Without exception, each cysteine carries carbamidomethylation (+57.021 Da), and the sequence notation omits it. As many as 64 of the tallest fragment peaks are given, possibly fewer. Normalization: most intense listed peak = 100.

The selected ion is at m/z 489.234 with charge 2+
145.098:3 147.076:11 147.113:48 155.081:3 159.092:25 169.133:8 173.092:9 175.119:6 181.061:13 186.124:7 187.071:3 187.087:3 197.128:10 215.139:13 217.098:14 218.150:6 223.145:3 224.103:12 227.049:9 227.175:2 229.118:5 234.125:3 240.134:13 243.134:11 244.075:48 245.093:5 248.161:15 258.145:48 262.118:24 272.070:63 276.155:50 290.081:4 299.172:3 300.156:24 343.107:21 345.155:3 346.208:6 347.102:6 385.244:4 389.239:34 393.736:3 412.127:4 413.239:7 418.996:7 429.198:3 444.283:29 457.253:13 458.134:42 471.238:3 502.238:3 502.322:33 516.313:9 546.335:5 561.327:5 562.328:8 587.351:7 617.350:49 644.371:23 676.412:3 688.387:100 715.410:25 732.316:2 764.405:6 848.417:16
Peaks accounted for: 688.387 [y6], 272.070 [b2-H2O], 276.155 [y2], 617.350 [y5], 258.145 [y2-H2O], 147.113 [y1], 458.134 [b4-H2O], 389.239 [y3], 502.322 [y4], 300.156 [internal-ADL], 343.107 [b3-H2O], 848.417 [y7], 215.139 [internal-IE-CO], 243.134 [internal-IE], 413.239 [internal-ADLI], 347.102 [internal-CAD], 229.118 [internal-DL], 290.081 [b2], 187.071 [internal-AD], 227.175 [internal-LI]
Call: ECADLIEK 0.99
Intensity explained: 58%
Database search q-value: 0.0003
Protein match: High mobility group protein hmg-12 (hmg-12, G5EDQ2)
Protein's organism: Caenorhabditis elegans
Observed mass: 976.453 Da
Residues the ladder does not order: none

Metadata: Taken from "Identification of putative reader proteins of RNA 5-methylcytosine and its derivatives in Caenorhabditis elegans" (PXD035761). Sample species: Caenorhabditis elegans. The enzyme used for digestion was trypsin. Data acquired on Q Exactive. Fragment peaks have been charge-reduced to 1+ wherever their charge could be determined.